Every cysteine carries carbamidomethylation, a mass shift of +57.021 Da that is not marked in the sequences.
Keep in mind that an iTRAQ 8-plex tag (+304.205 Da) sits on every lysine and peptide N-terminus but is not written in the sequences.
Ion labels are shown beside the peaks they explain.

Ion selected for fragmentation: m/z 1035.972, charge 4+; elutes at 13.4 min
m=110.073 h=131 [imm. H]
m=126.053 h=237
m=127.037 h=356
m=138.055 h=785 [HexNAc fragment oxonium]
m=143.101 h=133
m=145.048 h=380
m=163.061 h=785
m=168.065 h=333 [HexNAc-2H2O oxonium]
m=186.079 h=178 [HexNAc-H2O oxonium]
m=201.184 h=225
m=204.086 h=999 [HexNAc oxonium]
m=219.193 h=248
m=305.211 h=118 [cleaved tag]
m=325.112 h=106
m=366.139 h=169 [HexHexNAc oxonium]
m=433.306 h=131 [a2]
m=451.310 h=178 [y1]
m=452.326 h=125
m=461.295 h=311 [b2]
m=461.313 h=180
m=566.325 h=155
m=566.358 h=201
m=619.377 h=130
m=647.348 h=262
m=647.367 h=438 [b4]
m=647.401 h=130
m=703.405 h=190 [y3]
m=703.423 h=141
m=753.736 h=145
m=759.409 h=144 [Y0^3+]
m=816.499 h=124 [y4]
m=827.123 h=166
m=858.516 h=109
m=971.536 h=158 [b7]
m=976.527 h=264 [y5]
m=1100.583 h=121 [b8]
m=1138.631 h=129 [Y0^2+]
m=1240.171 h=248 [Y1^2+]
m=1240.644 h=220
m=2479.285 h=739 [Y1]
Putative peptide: GVGEPLN[Glycan:HexNAc2Hex9]ETVCIHDK
Confidence: 90%
Calculated monoisotopic mass: 4139.8434 Da

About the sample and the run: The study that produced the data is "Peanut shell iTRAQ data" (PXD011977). Organism of origin: Arachis hypogaea. Recorded for this sample: run type: fraction series; material: shell; extract: high-pH reversed-phase peptide fraction; itraq channels: mixed treatment conditions. Digested with trypsin. Spectra were acquired on TripleTOF 5600.